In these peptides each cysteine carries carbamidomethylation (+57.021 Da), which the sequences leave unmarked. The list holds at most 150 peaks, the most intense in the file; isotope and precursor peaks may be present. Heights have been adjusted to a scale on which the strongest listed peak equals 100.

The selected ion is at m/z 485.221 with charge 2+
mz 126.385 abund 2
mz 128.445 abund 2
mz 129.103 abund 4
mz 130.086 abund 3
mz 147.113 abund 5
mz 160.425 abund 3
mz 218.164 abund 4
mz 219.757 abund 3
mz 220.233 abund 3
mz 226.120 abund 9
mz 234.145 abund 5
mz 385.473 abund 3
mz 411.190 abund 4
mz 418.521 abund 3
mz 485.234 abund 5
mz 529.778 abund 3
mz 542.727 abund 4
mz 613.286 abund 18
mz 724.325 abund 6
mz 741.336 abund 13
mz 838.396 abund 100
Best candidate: MPQTDYSK (confidence 0.99)
Mods: none
Chemical formula: C41H64N10O15S
Bonds covered: 5 of 7
Protein's organism: Trichoplusia ni
Observed mass: 968.427 Da
Order not fixed by the main ion series: T4-Y6
Labelled peaks:
- 129.103: y1-H2O
- 130.086: y1-NH3
- 147.113: y1
- 226.120: int(PQ)
- 234.145: y2
- 411.190: y7-NH3++
- 613.286: y5
- 724.325: y6-NH3
- 741.336: y6
- 838.396: y7

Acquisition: Species listed for the study: Spodoptera frugiperda and Trichoplusia ni. Sample details: strain: High Five; material: cells; extract: tryptic peptides, high pH reversed-phase prefractionated; method: MaxQuant Andromeda peak list, HCD FTMS. Cleavage enzyme: trypsin. Note that fragments of known charge are reported as if singly charged.